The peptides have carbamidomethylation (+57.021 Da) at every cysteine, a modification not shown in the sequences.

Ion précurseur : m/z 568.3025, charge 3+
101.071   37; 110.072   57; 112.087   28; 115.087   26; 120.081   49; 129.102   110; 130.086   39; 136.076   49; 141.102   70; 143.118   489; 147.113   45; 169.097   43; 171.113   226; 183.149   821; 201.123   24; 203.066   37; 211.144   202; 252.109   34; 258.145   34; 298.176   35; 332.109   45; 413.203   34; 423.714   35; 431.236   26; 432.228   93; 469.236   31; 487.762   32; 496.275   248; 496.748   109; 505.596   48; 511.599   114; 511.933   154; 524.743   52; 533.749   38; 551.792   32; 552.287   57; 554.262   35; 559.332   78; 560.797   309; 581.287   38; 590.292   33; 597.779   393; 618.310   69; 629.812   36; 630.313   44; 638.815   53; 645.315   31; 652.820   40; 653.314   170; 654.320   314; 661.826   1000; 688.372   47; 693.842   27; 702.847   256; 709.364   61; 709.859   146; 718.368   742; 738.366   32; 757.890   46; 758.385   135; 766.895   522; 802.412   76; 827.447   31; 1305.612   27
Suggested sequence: VAPLSDEFREGARQK
Assignment confidence: 0.99
Runners-up: none found
Formula: C73H119N23O24 | Precursor error: +3.4 ppm | Matched intensity: 77% | Bonds covered: 10 of 14 | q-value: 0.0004 | Organism: Equus caballus
Peak labels: 101.071 = imm Q, 112.087 = imm R-NH3, 120.081 = imm F, 129.102 = y1-H2O, 130.086 = y1-NH3, 141.102 = int. AP-CO, 143.118 = a2, 147.113 = y1, 169.097 = int. AP, 171.113 = b2, 183.149 = int. PL-CO, 201.123 = int. LS, 203.066 = int. SD, 211.144 = int. PL, 258.145 = y2-NH3, 298.176 = int. PLS, 332.109 = int. SDE, 413.203 = int. PLSD, 487.762 = y8-NH3(2+), 496.275 = y8(2+), 511.599 = y13(3+), 511.933 = y13(3+) iso1, 551.792 = y9-H2O(2+), 552.287 = y9-NH3(2+), 559.332 = y5, 560.797 = y9(2+), 618.310 = y10(2+), 652.820 = y11-H2O(2+), 653.314 = y11-NH3(2+), 661.826 = y11(2+), 688.372 = y6, 709.364 = y12-H2O(2+), 709.859 = y12-NH3(2+), 718.368 = y12(2+), 757.890 = y13-H2O(2+), 758.385 = y13-NH3(2+), 766.895 = y13(2+), 802.412 = y14(2+), 827.447 = y7-NH3, 1305.612 = y11-NH3

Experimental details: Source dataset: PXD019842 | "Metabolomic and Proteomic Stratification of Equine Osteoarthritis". This sample is of Equus caballus origin. Recorded for this sample: material: synovial fluid; extract: ProteoMiner depleted. Enzymatic digestion was performed using trypsin. Data acquired on Q Exactive.